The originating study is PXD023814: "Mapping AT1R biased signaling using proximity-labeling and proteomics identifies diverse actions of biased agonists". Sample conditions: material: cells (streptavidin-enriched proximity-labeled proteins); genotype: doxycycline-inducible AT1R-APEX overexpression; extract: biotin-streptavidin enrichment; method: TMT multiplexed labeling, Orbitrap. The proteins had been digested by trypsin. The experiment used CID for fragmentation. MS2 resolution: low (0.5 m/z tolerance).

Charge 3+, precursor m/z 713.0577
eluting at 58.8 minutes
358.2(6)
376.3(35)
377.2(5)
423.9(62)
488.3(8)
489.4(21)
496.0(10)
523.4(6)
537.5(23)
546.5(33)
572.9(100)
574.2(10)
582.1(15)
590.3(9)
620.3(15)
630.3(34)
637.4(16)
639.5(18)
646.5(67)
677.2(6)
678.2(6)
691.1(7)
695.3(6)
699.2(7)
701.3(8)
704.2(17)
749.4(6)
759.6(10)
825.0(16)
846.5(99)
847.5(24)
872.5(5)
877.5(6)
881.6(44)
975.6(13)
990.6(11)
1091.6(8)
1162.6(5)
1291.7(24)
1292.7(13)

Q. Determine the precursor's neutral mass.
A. The neutral mass is 2136.151 Da, from (m/z − 1.00728) × 3.

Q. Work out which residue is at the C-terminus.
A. Lysine, written K.

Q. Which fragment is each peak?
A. y1 at 376.3, y2 at 489.4, y3 at 620.3, y4 at 749.4, y5 at 846.5, y5++ at 423.9, y6 at 975.6, y6++ at 488.3, y8++ at 574.2, b3 at 590.3, b6 at 877.5, b7 at 990.6, b7++ at 496.0, b8 at 1091.6, b8++ at 546.5, b9 at 1162.6, b9++ at 582.1, b10 at 1291.7, b10++ at 646.5, b12++ at 759.6, b13++ at 825.0, b14++ at 881.6, y1-H2O at 358.2, b8-H2O++ at 537.5, b9-H2O++ at 572.9, b10-H2O++ at 637.4, b14-H2O++ at 872.5, y1 isotope at 377.2, y5 isotope at 847.5, b10 isotope at 1292.7

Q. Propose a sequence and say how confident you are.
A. {"(+229.16)-NFVTADLTAEPEMIK(+229.16)": "very high, 99%"}

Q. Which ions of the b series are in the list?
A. b3, b6, b7, b8, b9, b10, b12, b13 and b14.